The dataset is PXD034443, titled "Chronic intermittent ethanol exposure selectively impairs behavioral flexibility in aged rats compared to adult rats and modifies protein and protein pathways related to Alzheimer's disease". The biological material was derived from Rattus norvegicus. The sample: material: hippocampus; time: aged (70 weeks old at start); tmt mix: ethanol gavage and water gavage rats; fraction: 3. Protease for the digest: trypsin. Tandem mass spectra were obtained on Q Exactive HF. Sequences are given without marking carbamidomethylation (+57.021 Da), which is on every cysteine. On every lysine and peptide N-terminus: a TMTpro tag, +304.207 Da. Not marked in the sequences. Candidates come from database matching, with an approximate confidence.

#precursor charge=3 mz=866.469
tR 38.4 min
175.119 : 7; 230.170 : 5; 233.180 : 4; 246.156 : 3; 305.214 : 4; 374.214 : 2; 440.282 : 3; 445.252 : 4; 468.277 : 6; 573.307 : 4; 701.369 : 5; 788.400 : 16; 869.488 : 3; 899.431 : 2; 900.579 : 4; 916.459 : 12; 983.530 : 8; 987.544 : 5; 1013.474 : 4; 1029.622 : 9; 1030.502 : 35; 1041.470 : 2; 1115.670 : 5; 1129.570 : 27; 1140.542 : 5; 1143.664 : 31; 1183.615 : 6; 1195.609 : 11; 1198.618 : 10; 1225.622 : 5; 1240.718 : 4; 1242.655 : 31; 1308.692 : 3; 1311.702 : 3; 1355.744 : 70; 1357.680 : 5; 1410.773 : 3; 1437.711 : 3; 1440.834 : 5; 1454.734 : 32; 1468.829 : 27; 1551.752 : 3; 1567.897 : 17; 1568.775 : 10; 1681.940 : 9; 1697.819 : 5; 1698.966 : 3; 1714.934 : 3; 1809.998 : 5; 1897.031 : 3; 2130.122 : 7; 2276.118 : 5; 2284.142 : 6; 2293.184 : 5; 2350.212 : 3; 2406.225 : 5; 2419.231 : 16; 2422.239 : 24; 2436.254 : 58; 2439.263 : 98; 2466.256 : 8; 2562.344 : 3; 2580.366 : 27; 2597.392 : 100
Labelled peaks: 175.119 y1, 246.156 y2, 305.214 whole tag, 374.214 y3, 440.282 a1, 445.252 y4, 468.277 b1, 573.307 y5, 701.369 y6, 788.400 y7, 899.431 y8-NH3, 900.579 b2, 916.459 y8, 1013.474 y9-NH3, 1029.622 b3, 1030.502 y9, 1115.670 a4, 1129.570 y10, 1143.664 b4, 1225.622 y11-NH3, 1240.718 b5, 1242.655 y11, 1355.744 b6, 1357.680 y12, 1437.711 y13-NH3, 1440.834 a7, 1454.734 y13, 1468.829 b7, 1551.752 y14-NH3, 1567.897 b8, 1568.775 y14, 1681.940 b9, 1697.819 y15, 1809.998 b10, 1897.031 b11, 2130.122 y16, 2597.392 p
Call: YKENPDIVNQSQQAQAR (0.99)
Chemical formula: C99[13C]14H183N29[15N]4O36
Intensity explained: 61%
Bond coverage: 16 of 16
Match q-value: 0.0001
Organism: Rattus norvegicus